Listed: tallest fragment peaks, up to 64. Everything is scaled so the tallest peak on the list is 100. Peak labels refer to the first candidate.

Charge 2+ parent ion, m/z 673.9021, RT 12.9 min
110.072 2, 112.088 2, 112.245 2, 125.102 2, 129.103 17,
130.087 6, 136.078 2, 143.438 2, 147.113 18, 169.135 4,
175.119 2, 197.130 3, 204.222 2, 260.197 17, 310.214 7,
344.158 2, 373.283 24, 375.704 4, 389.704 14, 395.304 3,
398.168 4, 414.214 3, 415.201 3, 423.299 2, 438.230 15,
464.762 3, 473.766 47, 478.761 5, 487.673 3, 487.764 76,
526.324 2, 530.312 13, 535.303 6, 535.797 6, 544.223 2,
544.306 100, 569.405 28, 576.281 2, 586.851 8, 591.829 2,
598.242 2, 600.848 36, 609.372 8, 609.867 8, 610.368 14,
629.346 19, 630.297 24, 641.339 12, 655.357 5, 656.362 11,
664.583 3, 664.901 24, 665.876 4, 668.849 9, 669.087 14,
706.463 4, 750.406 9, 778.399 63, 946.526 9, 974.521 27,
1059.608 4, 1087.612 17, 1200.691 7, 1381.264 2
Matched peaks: 110.07 (Imm-H), 112.09 (Imm-R-NH3), 129.10 (y1-H2O), 130.09 (y1-NH3), 147.11 (y1), 169.14 (int. PV-CO), 197.13 (int. PV), 260.20 (y2), 310.21 (int. PVL), 373.28 (y3), 389.70 (b7^2), 414.21 (b4), 423.30 (int. PVLL), 438.23 (b8^2), 478.76 (b9-H2O^2), 487.76 (b9^2), 535.30 (b10-H2O^2), 535.80 (b10-NH3^2), 544.31 (b10^2), 569.41 (y5), 600.85 (b11^2), 641.34 (b6), 664.90 (parent-H2O^2), 706.46 (y6), 750.41 (a7), 778.40 (b7), 946.53 (a9), 974.52 (b9), 1059.61 (a10), 1087.61 (b10), 1200.69 (b11)
What it could be:
- EAGRVQHPVLLK (99%)
Mods: none
Chemical formula: C60H103N19O16
Calculated mass: 1345.7830 Da
Precursor mass error: +4.9 ppm
Intensity explained: 71%
Source protein: 3-deoxy-D-arabinoheptulosonate-7-phosphate synthase (SAMN02745219_02015, A0A1M6HH68)
Residues the ladder does not order: E1-R4, V5-Q6

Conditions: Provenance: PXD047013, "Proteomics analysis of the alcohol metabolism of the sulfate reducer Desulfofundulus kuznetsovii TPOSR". The sample was sourced from Desulfofundulus sp. TPOSR. Sample details: strain: TPOSR (DSM 110707); genome: GCF_011393055.1; material: cells; treatment: lactate (20 mM) as electron donor; time: mid-exponential phase. Proteolysis was carried out with trypsin. Instrument used: Orbitrap Exploris 480. Fragmentation used: HCD.